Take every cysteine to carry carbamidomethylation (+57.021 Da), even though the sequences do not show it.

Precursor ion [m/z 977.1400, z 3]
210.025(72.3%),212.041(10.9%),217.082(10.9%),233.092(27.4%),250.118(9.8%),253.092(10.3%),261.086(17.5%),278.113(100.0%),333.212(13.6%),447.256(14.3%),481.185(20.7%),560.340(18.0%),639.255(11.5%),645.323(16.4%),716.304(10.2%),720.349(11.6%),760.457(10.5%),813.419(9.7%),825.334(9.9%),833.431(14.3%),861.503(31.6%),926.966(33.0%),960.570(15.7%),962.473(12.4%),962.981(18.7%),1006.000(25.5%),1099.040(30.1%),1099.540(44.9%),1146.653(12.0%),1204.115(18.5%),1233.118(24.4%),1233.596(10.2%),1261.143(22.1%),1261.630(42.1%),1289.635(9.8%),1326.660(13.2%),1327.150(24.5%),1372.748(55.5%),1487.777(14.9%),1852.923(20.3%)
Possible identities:
1. YNMGGPIWSAPMHDPEWVTSILNSVK | 99%
PTMs: none
Monoisotopic mass: 2928.3939 Da
Error: +1.5 ppm
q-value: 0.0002
Order not shown by the fragments: Y1-N2, P6-I7, P11-H13, P15-E16, S20-I21, S24-K26
Interpreted peaks: 333.212 -> y3, 447.256 -> y4, 560.340 -> y5, 760.457 -> y7, 861.503 -> y8, 960.570 -> y9, 1146.653 -> y10, 1372.748 -> y12, 1487.777 -> y13, 1852.923 -> y16, 926.966 -> y16^2+, 962.473 -> y17^2+, 1006.000 -> y18^2+, 1099.040 -> y19^2+, 1204.115 -> y21^2+, 1261.143 -> y23^2+, 1326.660 -> y24^2+, 278.113 -> b2, 261.086 -> b2-NH3, 716.304 -> b7-NH3, 250.118 -> a2, 253.092 -> internal-HD, 481.185 -> internal-PMHD, 962.981 -> y17^2+ M+1, 1099.540 -> y19^2+ M+1, 1327.150 -> y24^2+ M+1

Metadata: Digestion was done with trypsin. Mass spectrometer used: Q Exactive.